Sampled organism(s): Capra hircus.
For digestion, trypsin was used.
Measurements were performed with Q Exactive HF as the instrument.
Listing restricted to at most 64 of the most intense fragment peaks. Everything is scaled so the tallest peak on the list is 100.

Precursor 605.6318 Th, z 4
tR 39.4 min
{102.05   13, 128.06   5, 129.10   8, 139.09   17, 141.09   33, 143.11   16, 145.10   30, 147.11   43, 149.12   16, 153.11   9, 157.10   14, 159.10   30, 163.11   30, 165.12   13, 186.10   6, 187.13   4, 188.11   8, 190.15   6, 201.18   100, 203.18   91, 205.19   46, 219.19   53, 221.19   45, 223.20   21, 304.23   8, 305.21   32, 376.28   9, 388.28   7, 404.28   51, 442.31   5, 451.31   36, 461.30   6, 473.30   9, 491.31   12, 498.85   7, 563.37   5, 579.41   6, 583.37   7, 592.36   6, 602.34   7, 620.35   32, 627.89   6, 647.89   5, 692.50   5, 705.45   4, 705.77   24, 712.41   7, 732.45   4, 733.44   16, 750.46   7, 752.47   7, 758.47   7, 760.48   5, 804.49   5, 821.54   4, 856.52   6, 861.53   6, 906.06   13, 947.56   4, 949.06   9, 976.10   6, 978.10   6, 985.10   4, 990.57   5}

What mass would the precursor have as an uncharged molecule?
M = (m/z − 1.00728) × 4 = 2418.498 Da.

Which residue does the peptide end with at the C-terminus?
The residue is lysine (K).

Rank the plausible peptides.
(itraq8)-VSELK(itraq8)EELK(itraq8)K(itraq8) 99%

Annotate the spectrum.
451.31 y(1) | 442.31 y(2) 2+ | 498.85 y(3) 2+ | 563.37 y(4) 2+ | 627.89 y(5) 2+ | 404.28 b(1) | 491.31 b(2) | 620.35 b(3) | 733.44 b(4) | 583.37 b(5) 2+ | 647.89 b(6) 2+ | 712.41 b(7) 2+ | 985.10 b(9) 2+ | 473.30 b(2)-H2O | 602.34 b(3)-H2O | 976.10 b(9)-H2O 2+ | 376.28 a(1) | 592.36 a(3) | 102.05 imm E | 305.21 cleaved tag

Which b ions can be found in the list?
b1, b2, b3, b4, b5, b6, b7 and b9.

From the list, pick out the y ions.
y1, y2, y3, y4 and y5.

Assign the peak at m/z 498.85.
That's y(3) 2+ at m/z 498.85, in other words the last 3 residues (LKK), charge 2+.